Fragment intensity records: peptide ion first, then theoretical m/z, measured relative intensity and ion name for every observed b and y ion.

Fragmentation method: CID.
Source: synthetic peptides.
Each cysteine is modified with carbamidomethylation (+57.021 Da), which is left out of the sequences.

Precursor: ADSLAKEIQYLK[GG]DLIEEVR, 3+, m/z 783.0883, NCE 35
274.187 / 21 y2;
358.185 / 6 b7^2;
387.187 / 3 b4;
403.230 / 16 y3;
414.727 / 1 b8^2;
458.225 / 8 b5;
478.756 / 3 b9^2;
532.273 / 62 y4;
558.306 / 32 y8^2;
560.288 / 9 b10^2;
586.320 / 6 b6;
614.848 / 32 y9^2;
616.830 / 3 b11^2;
645.357 / 73 y5;
696.380 / 31 y10^2;
715.362 / 16 b7;
737.899 / 17 b12^2;
758.441 / 47 y6;
760.409 / 9 y11^2;
795.412 / 9 b13^2;
816.951 / 4 y12^2;
828.446 / 29 b8;
851.954 / 8 b14^2;
873.468 / 100 y7;
881.473 / 7 y13^2;
908.496 / 12 b15^2;
945.520 / 24 y14^2;
956.505 / 38 b9;
973.017 / 12 b16^2;
981.039 / 19 y15^2;
1037.581 / 10 y16^2;
1081.097 / 3 y17^2;
1087.073 / 7 b18^2;
1115.605 / 41 y8;
1119.568 / 32 b10;
1228.690 / 9 y9;
1232.652 / 38 b11;
1391.753 / 4 y10

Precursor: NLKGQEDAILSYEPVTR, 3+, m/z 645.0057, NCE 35
228.134 / 2 b2;
236.648 / 2 y4^2;
271.158 / 1 b5^2;
276.167 / 3 y2;
301.169 / 3 y5^2;
356.229 / 7 b3;
375.235 / 2 y3;
382.701 / 2 y6^2;
393.193 / 3 b7^2;
413.251 / 3 b4;
426.217 / 7 y7^2;
428.712 / 12 b8^2;
472.288 / 71 y4;
482.759 / 38 y8^2;
485.254 / 50 b9^2;
539.301 / 6 y9^2;
541.309 / 53 b5;
574.819 / 7 y10^2;
585.312 / 75 b11^2;
601.330 / 85 y5;
632.333 / 6 y11^2;
666.843 / 17 b12^2;
670.352 / 5 b6;
696.854 / 1 y12^2;
731.365 / 96 b13^2;
764.394 / 67 y6;
779.891 / 8 b14^2;
785.379 / 4 b7;
829.425 / 12 b15^2;
851.426 / 100 y7;
853.441 / 10 y15^2;
856.416 / 28 b8;
879.949 / 29 b16^2;
909.983 / 1 y16^2;
964.510 / 28 y8;
969.500 / 42 b9;
1077.594 / 1 y9;
1082.584 / 5 b10;
1169.616 / 1 b11

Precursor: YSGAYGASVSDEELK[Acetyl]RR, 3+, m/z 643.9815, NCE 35
251.103 / 5 b2;
308.124 / 2 b3;
379.161 / 5 b4;
436.751 / 1 y6^2;
537.781 / 2 y8^2;
542.225 / 5 b5;
587.315 / 2 y9^2;
630.831 / 6 y10^2;
666.349 / 6 y11^2;
694.860 / 49 y12^2;
776.392 / 42 y13^2;
811.910 / 9 y14^2;
840.421 / 100 y15^2;
883.937 / 25 y16^2

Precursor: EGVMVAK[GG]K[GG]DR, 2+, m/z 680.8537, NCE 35
286.140 / 8 b3;
290.146 / 10 y2;
417.180 / 8 b4;
423.233 / 7 y5^2;
472.767 / 10 y6^2;
516.249 / 8 b5;
532.284 / 39 y3;
538.287 / 41 y7^2;
587.286 / 4 b6;
587.822 / 12 y8^2;
616.332 / 8 y9^2;
774.422 / 39 y4;
829.424 / 10 b7;
845.459 / 100 y5;
944.527 / 32 y6;
1071.562 / 7 b8;
1075.568 / 10 y7;
1186.589 / 9 b9

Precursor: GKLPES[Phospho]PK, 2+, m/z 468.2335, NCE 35
147.113 / 2 y1;
186.124 / 33 b2;
198.634 / 4 b4^2;
244.166 / 17 y2;
270.607 / 12 y4^2;
299.208 / 30 b3;
319.133 / 3 y5^2;
346.654 / 2 b6^2;
375.675 / 12 y6^2;
395.181 / 5 b7^2;
396.261 / 2 b4;
411.164 / 11 y3;
439.723 / 6 y7^2;
525.303 / 6 b5;
540.207 / 5 y4;
637.259 / 100 y5;
692.302 / 12 b6;
750.343 / 58 y6;
789.354 / 1 b7

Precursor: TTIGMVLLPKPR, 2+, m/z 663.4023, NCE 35
203.103 / 1 b2;
272.172 / 9 y2;
362.247 / 3 y6^2;
373.208 / 5 b4;
400.267 / 4 y3;
411.782 / 3 y7^2;
477.302 / 5 y8^2;
497.319 / 100 y4;
504.249 / 5 b5;
505.813 / 18 y9^2;
527.820 / 4 b10^2;
562.355 / 45 y10^2;
576.346 / 6 b11^2;
603.317 / 10 b6;
610.404 / 49 y5;
612.878 / 5 y11^2;
716.401 / 9 b7;
723.488 / 61 y6;
822.556 / 38 y7;
829.485 / 5 b8;
926.538 / 1 b9;
953.596 / 12 y8;
1010.618 / 29 y9;
1054.633 / 1 b10;
1123.702 / 8 y10;
1151.686 / 1 b11

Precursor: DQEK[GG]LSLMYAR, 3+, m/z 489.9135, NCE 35
175.119 / 3 y1;
205.113 / 1 y3^2;
244.093 / 16 b2;
246.156 / 11 y2;
270.634 / 13 y4^2;
327.176 / 15 y5^2;
364.682 / 14 b5^2;
370.692 / 16 y6^2;
373.135 / 7 b3;
408.198 / 18 b6^2;
409.219 / 100 y3;
427.234 / 8 y7^2;
464.740 / 58 b7^2;
530.261 / 32 b8^2;
540.260 / 100 y4;
548.303 / 14 y8^2;
611.792 / 6 b9^2;
612.824 / 70 y9^2;
615.273 / 7 b4;
647.311 / 4 b10^2;
653.344 / 24 y5;
676.853 / 4 y10^2;
728.357 / 14 b5;
740.376 / 14 y6;
815.389 / 12 b6;
853.460 / 1 y7;
928.473 / 12 b7

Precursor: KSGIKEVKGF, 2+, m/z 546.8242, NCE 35
216.134 / 2 b2;
223.108 / 5 y2;
322.192 / 2 b6^2;
351.203 / 9 y3;
386.240 / 8 b4;
435.774 / 100 b8^2;
439.261 / 5 y8^2;
450.271 / 27 y4;
464.285 / 33 b9^2;
482.777 / 78 y9^2;
514.335 / 52 b5;
579.314 / 4 y5;
643.377 / 8 b6;
707.409 / 13 y6;
742.446 / 30 b7;
820.493 / 3 y7;
870.541 / 9 b8;
877.514 / 14 y8;
964.546 / 33 y9

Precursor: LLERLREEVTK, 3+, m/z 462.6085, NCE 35
147.113 / 5 y1;
227.175 / 3 b2;
248.160 / 3 y2;
347.229 / 4 y3;
356.218 / 2 b3;
391.256 / 4 b6^2;
437.753 / 3 y7^2;
455.777 / 12 b7^2;
476.271 / 1 y4;
512.319 / 2 b4;
515.804 / 12 y8^2;
520.298 / 21 b8^2;
569.833 / 26 b9^2;
580.325 / 3 y9^2;
605.314 / 1 y5;
620.356 / 76 b10^2;
636.867 / 100 y10^2